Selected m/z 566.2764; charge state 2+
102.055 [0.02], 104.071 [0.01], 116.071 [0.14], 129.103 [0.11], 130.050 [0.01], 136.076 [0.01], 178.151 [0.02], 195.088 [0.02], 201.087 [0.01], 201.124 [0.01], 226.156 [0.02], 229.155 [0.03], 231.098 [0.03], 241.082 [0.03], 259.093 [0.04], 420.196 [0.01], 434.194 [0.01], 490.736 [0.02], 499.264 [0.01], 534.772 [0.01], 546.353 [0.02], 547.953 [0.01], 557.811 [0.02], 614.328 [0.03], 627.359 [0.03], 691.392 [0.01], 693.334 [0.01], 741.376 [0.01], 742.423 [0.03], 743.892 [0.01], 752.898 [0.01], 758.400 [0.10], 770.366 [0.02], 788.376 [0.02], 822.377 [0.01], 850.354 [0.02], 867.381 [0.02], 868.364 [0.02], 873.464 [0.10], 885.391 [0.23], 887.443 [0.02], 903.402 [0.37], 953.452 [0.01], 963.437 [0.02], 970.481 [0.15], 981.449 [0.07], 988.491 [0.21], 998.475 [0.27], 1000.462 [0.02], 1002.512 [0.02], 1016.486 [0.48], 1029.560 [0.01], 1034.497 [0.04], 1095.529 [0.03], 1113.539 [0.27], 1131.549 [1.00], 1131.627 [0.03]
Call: EEMKRNDLP
Match confidence: 0.99
Lower-ranked matches: none found
Mods: none | Elemental formula: C46H78N14O17S | Calculated monoisotopic mass: 1130.5390 Da | Explained intensity: 71% | Backbone bonds with an ion: 7 of 8 | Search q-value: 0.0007 | Source protein: eIF5-mimic protein 1 (BZW2, Q9Y6E2) | Position in protein: 281-289 | Protein's organism: Homo sapiens | Measured neutral mass: 1130.538 Da
Assignments: 116.071 y_1+, 229.155 y_2+, 614.328 y_5+, 742.423 y_6+, 873.464 y_7+, 1002.512 y_8+, 259.093 b_2+, 788.376 b_6+, 903.402 b_7+, 1016.486 b_8+, 241.082 b_2-H2O+, 770.366 b_6-H2O+, 885.391 b_7-H2O+, 998.475 b_8-H2O+, 102.055 a_1+, 231.098 a_2+, 988.491 a_8+, 1131.549 parent+, 499.264 RNDL internal

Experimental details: Source organism: Homo sapiens. The sample: strain: HCT116; material: colon cancer cells. Undigested sample; no protease applied. Data acquired on Orbitrap Fusion Lumos.